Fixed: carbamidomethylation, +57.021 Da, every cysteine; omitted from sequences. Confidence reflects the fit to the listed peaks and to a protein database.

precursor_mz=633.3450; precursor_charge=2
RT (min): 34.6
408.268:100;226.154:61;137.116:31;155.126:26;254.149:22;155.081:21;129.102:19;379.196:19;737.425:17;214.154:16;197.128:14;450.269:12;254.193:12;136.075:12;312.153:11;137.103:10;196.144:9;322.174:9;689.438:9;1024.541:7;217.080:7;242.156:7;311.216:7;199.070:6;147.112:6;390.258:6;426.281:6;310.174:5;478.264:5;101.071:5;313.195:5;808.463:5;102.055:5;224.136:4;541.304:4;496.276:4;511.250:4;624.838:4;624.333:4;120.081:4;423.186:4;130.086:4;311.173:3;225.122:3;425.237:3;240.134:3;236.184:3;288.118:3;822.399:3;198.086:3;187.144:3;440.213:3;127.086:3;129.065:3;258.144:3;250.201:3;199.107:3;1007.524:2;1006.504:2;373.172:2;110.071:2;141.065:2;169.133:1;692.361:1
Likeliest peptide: QLSEAPVDLASK(+8) (confidence 0.99)
Formula: C48[13C]6H92N12[15N]2O20
Calculated mass: 1264.6754 Da
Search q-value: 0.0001
Protein: TERF1-interacting nuclear factor 2 (TINF2, Q9BSI4)
Position in protein: 120-131
Species: Homo sapiens
Precursor neutral mass: 1264.675 Da
Order not fixed by the main ion series: Q1-E4, P6-V7
Fragment ions:
m/z 101.071: a1
m/z 102.055: immonium E
m/z 137.116: y1-H2O
m/z 155.126: y1
m/z 214.154: a2
m/z 224.136: b2-H2O
m/z 225.122: b2-NH3
m/z 242.156: y2
m/z 288.118: int. SEA
m/z 311.173: b3-H2O
m/z 312.153: b3-NH3
m/z 313.195: y3
m/z 408.268: y4-H2O
m/z 425.237: int. PVDL
m/z 426.281: y4
m/z 440.213: b4-H2O
m/z 496.276: int. PVDLA
m/z 511.250: b5-H2O
m/z 541.304: y5
m/z 624.333: p-H2O^2+
m/z 624.838: p-H2O^2+ isotope
m/z 737.425: y7
m/z 808.463: y8
m/z 822.399: b8-H2O

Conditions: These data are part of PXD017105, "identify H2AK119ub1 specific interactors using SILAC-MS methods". Source organism: Homo sapiens. The study seeks nuclear proteins that bind specifically to nucleosomes carrying H2A lysine 119 monoubiquitination. Immobilised unmodified H2A or H2AK119ub1 mononucleosomes were incubated with SILAC light or heavy 293T nuclear extracts, and the pull-downs were combined and analysed in forward and label-swapped reverse experiments, each in duplicate. Recorded for this sample: strain: HEK293T; material: nuclear extract pull-down; extract: mononucleosome pull-down, in-gel digest; bait: H2AK119ub1 mononucleosome and unmodified H2A mononucleosome mixed. Protease for the digest: trypsin. Fragmentation by HCD; spectra measured on Q Exactive.